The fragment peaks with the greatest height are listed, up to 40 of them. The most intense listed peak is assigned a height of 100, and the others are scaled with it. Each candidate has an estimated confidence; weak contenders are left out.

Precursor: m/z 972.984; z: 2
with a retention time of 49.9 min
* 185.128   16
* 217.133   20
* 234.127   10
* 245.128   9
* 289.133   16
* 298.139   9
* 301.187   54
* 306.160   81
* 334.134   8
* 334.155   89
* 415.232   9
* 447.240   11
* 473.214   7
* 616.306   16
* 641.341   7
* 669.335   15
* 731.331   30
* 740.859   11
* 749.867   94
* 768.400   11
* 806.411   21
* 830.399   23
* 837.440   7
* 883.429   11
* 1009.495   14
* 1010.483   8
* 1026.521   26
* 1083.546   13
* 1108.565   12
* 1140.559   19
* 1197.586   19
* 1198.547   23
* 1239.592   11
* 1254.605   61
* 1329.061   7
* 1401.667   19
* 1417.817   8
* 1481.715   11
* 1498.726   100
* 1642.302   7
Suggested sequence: WFLPFGGGGPVVDNSNPGK - 99%
Formula: C91H129N23O25 | Explained intensity: 79% | Backbone bonds with an ion: 13 of 18 | Protein: Palmitoyltransferase PFA4 (PFA4, G0SCX0) | Protein positions: 298-316 | Taxon: Chaetomium thermophilum | Precursor neutral mass: 1943.953 Da
Fragment annotation:
- y3, 301.19
- y4, 415.23
- y6, 616.31
- y7, 731.33
- y8, 830.40
- y10, 1026.52
- y11, 1083.55
- y12, 1140.56
- y13, 1197.59
- y14, 1254.61
- y15, 1401.67
- y16, 1498.73
- y16(2+), 749.87
- y17(2+), 806.41
- b2, 334.16
- b3, 447.24
- y10-17, 1009.50
- y16-18(2+), 740.86
- a2, 306.16
- internal PF-28, 217.13
- internal PF, 245.13
- internal PFGGGG, 473.21

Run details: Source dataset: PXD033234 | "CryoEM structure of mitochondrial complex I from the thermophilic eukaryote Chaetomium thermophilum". Species of origin: Thermochaetoides thermophila. Sample conditions: material: purified mitochondrial complex I. Cleaved with trypsin. Acquired on Orbitrap Fusion Lumos with HCD.